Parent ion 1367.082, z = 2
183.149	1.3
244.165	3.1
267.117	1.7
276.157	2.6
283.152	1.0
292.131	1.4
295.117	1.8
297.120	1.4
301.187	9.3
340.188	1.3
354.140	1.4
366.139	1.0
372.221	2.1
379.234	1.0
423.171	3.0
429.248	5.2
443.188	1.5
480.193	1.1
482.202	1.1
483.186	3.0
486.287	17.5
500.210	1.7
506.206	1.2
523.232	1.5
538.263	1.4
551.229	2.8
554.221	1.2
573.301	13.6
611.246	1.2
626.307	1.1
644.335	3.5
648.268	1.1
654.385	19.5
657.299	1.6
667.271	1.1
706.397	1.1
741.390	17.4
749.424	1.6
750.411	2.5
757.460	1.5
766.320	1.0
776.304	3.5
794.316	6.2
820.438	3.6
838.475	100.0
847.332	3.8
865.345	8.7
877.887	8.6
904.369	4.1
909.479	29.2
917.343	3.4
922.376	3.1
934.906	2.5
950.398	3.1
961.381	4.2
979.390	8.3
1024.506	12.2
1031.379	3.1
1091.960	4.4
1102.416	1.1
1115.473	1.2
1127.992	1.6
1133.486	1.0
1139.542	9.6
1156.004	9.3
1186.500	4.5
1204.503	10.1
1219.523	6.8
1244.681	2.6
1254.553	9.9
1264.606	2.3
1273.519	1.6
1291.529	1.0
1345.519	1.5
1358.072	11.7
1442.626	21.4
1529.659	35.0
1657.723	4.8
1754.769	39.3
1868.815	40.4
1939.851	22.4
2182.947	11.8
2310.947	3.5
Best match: MYQGAGGEAGGPGASGMDDDAPPASGGAGPK, probability 0.99
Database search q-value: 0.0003 | Order taken from the database: M1-Y2, G6-E8, G16-M17, A21-P22, S25-G26, P30-K31
Fragment matches: 244.165 (y2), 301.187 (y3), 372.221 (y4), 429.248 (y5), 573.301 (y7), 644.335 (y8), 741.390 (y9), 909.479 (y11), 1024.506 (y12), 1139.542 (y13), 1254.553 (y14), 1442.626 (y16), 1529.659 (y17), 1657.723 (y19), 1754.769 (y20), 877.887 (y20²⁺), 1868.815 (y22), 934.906 (y22²⁺), 1939.851 (y23), 2182.947 (y26), 1091.960 (y26²⁺), 1156.004 (y28²⁺), 295.117 (b2), 423.171 (b3), 480.193 (b4), 551.229 (b5), 794.316 (b8), 865.345 (b9), 922.376 (b10), 979.390 (b11), 1133.486 (b13), 1204.503 (b14), 1291.529 (b15), 820.438 (y10-H2O), 776.304 (b8-H2O), 847.332 (b9-H2O), 904.369 (b10-H2O), 961.381 (b11-H2O), 1115.473 (b13-H2O), 1186.500 (b14-H2O), 1273.519 (b15-H2O), 267.117 (a2), 523.232 (a5), 766.320 (a8), 1358.072 (precursor-H2O²⁺), 292.131 (int YQ)

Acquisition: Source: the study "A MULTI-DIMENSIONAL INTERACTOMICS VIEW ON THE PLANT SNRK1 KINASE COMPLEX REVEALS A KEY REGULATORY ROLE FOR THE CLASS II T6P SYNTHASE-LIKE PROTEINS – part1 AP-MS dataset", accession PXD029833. The sample was sourced from Arabidopsis thaliana. Enzyme used for proteolysis: trypsin.